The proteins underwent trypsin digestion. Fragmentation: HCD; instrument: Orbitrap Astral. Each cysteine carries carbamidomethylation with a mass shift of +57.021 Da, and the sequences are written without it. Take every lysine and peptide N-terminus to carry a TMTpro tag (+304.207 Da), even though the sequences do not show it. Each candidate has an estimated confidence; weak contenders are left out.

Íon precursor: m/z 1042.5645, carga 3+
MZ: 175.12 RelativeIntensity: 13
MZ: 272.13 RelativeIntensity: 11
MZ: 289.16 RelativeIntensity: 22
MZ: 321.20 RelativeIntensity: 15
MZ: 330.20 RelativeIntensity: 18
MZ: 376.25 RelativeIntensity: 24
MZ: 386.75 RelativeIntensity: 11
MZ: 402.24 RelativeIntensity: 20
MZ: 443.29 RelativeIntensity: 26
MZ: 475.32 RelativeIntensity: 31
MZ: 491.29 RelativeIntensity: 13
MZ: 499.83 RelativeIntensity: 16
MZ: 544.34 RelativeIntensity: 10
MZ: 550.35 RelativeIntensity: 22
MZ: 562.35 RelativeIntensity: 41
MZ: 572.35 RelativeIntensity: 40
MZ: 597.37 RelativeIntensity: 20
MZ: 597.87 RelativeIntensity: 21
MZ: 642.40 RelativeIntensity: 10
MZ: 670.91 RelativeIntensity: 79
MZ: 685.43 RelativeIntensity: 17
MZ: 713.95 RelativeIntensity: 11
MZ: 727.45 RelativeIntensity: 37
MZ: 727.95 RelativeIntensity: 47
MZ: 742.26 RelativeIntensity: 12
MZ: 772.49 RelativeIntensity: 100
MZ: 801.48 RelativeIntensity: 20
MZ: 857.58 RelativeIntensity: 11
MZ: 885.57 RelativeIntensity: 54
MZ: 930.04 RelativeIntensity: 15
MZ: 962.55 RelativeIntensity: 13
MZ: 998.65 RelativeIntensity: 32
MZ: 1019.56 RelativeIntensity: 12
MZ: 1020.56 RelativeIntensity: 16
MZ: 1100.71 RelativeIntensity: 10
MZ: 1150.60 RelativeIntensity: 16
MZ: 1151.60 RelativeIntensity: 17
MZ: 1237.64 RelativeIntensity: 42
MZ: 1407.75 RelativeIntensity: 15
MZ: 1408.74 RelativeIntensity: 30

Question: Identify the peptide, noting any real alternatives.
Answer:
* AVSPLLLTTTNSSEGLSMGNYIGLINR: 99%

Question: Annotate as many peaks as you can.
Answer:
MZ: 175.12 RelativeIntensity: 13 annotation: y1+
MZ: 272.13 RelativeIntensity: 11 annotation: y2-NH3+
MZ: 289.16 RelativeIntensity: 22 annotation: y2+
MZ: 321.20 RelativeIntensity: 15 annotation: none
MZ: 330.20 RelativeIntensity: 18 annotation: none
MZ: 376.25 RelativeIntensity: 24 annotation: b1+
MZ: 386.75 RelativeIntensity: 11 annotation: none
MZ: 402.24 RelativeIntensity: 20 annotation: y3+
MZ: 443.29 RelativeIntensity: 26 annotation: none
MZ: 475.32 RelativeIntensity: 31 annotation: b2+
MZ: 491.29 RelativeIntensity: 13 annotation: none
MZ: 499.83 RelativeIntensity: 16 annotation: none
MZ: 544.34 RelativeIntensity: 10 annotation: b3-H2O+
MZ: 550.35 RelativeIntensity: 22 annotation: none
MZ: 562.35 RelativeIntensity: 41 annotation: b3+
MZ: 572.35 RelativeIntensity: 40 annotation: y5+
MZ: 597.37 RelativeIntensity: 20 annotation: none
MZ: 597.87 RelativeIntensity: 21 annotation: none
MZ: 642.40 RelativeIntensity: 10 annotation: none
MZ: 670.91 RelativeIntensity: 79 annotation: none
MZ: 685.43 RelativeIntensity: 17 annotation: y6+
MZ: 713.95 RelativeIntensity: 11 annotation: none
MZ: 727.45 RelativeIntensity: 37 annotation: none
MZ: 727.95 RelativeIntensity: 47 annotation: none
MZ: 742.26 RelativeIntensity: 12 annotation: none
MZ: 772.49 RelativeIntensity: 100 annotation: b5+
MZ: 801.48 RelativeIntensity: 20 annotation: none
MZ: 857.58 RelativeIntensity: 11 annotation: a6+
MZ: 885.57 RelativeIntensity: 54 annotation: b6+
MZ: 930.04 RelativeIntensity: 15 annotation: none
MZ: 962.55 RelativeIntensity: 13 annotation: y8+
MZ: 998.65 RelativeIntensity: 32 annotation: b7+
MZ: 1019.56 RelativeIntensity: 12 annotation: y9+
MZ: 1020.56 RelativeIntensity: 16 annotation: none
MZ: 1100.71 RelativeIntensity: 10 annotation: none
MZ: 1150.60 RelativeIntensity: 16 annotation: y10+
MZ: 1151.60 RelativeIntensity: 17 annotation: y10+ isotope
MZ: 1237.64 RelativeIntensity: 42 annotation: y11+
MZ: 1407.75 RelativeIntensity: 15 annotation: y13+
MZ: 1408.74 RelativeIntensity: 30 annotation: none

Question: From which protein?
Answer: Interferon-induced, double-stranded RNA-activated protein kinase (EIF2AK2, P19525), residues 81 to 107.

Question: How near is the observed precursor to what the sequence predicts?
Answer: Calc. m/z 1042.5660, error -1.5 ppm.